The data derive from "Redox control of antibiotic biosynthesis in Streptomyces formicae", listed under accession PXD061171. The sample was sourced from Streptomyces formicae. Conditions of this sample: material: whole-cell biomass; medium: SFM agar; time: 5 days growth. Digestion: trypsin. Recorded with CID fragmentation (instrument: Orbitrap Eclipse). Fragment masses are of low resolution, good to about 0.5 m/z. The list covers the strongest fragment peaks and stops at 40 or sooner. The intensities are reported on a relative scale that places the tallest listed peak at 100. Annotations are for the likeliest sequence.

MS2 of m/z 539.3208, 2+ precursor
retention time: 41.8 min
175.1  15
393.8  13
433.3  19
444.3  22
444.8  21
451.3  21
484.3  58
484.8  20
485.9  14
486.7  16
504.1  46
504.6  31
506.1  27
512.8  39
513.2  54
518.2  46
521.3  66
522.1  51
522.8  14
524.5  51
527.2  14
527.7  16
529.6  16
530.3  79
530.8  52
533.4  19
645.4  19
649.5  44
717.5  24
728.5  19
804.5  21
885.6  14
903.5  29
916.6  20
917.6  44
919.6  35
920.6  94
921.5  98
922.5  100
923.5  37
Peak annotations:
- 530.3: prec-H2O++
- 903.5: b6
- 717.5: b4
- 804.5: b5
- 645.4: y6
- 433.3: b1
- 175.1: y1
- 885.6: b6-H2O
Sequences that fit: {"(tmtpro)-QGNLSVR": "high, 90%"}
Modified residues: a TMTpro tag on the N-terminus
Elemental formula: C39[13C]7H81N13[15N]2O14
Theoretical neutral mass: 1076.6263 Da
Order not shown by the fragments: G2-L4